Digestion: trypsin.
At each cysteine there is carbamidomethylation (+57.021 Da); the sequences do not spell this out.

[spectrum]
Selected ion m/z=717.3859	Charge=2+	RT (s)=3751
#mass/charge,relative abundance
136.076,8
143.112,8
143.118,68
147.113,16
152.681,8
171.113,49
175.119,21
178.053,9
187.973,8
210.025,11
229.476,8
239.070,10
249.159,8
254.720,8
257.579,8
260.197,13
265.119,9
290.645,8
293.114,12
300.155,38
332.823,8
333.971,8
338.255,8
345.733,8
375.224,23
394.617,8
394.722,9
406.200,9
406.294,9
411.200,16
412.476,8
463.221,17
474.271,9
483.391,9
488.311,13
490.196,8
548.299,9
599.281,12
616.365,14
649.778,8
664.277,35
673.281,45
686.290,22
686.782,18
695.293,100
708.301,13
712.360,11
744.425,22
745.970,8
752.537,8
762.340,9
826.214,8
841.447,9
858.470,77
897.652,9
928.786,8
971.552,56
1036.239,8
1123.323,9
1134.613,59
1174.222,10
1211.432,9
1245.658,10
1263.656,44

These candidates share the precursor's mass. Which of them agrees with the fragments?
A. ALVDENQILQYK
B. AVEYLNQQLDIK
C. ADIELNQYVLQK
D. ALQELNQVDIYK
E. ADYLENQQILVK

Chosen: B (AVEYLNQQLDIK). Looking at matched b and y ions, we get 1 for A, 13 for B, 3 for C, 1 for D and 3 for E.

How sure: 99%
Peak annotations:
mz,ion
136.076,immonium Y
143.118,a2
147.113,y1
171.113,b2
260.197,y2
265.119,int EY-CO
293.114,int EY
300.155,b3
375.224,y3
406.200,int EYL
463.221,b4
488.311,y4
616.365,y5
744.425,y6
841.447,y7-NH3
858.470,y7
971.552,y8
1134.613,y9
1245.658,y10-H2O
1263.656,y10